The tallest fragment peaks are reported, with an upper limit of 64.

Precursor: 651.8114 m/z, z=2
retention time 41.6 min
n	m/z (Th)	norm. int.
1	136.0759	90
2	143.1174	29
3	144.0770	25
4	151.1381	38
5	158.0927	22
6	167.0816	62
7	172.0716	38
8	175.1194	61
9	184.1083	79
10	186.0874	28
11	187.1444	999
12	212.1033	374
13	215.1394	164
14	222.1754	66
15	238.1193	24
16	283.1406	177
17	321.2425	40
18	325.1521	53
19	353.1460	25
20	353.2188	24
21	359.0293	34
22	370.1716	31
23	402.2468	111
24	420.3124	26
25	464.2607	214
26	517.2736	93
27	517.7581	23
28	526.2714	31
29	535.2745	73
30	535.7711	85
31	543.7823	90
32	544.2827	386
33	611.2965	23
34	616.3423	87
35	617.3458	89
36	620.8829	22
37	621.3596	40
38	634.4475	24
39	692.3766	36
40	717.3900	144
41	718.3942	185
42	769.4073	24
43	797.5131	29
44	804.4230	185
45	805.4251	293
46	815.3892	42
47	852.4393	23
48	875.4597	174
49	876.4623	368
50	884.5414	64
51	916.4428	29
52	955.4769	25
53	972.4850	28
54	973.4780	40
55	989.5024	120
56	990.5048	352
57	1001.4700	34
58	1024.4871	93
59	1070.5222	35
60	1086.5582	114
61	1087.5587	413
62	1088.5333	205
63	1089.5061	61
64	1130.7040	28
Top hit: TLGDTGFM[+15.9949]PPDK[+8.0142]
How sure: doubtful
Not ruled out: n/a
Identified fragments: a2+ 187.1444, y4+ 464.2607, b2+ 215.1394, y10-CH4SO+ 1024.4871, y7+ 815.3892, y8+ 916.4428, y5+ 611.2965, y8-CH4SO+ 852.4393

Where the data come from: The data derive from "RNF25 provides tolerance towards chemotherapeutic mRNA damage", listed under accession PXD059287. Taxonomy: Homo sapiens. The digestion used trypsin. Setup: Q Exactive Plus, HCD.